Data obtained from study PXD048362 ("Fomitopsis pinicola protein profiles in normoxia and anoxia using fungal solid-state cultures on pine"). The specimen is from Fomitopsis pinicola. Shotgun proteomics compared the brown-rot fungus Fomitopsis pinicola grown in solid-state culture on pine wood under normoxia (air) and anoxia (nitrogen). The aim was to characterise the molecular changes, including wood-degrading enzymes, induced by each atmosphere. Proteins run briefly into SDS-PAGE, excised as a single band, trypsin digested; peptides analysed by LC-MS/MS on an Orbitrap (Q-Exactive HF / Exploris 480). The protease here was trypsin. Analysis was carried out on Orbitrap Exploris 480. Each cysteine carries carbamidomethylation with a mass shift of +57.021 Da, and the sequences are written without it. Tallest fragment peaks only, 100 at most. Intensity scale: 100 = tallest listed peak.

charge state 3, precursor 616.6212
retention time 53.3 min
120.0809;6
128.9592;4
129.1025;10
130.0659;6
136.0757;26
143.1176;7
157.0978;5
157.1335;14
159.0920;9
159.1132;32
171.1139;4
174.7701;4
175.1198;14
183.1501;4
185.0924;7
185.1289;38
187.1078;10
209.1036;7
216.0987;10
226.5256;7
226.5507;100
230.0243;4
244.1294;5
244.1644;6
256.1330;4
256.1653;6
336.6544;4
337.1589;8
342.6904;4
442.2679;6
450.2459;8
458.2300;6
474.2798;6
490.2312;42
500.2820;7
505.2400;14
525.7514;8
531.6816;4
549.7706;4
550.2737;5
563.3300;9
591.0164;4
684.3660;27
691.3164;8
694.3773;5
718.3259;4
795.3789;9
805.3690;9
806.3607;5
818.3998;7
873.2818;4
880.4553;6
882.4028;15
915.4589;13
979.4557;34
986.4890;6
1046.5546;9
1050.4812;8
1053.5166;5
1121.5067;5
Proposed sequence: AHQLIMEGYNWSQDR (0.99)
Elemental formula: C80H118N24O25S | Calculated mass: 1846.8421 Da | Cleavages seen: 9 of 14 | Order taken from the database: A1-H2, E7-Y9, S12-D14
Interpreted peaks: y1 at 175.1198, y4 at 505.2400, y5 at 691.3164, y6 at 805.3690, b2 at 209.1036, b3 at 337.1589, b4 at 450.2459, b5 at 563.3300, b6 at 694.3773, immonium Y at 136.0757, immonium W at 159.0920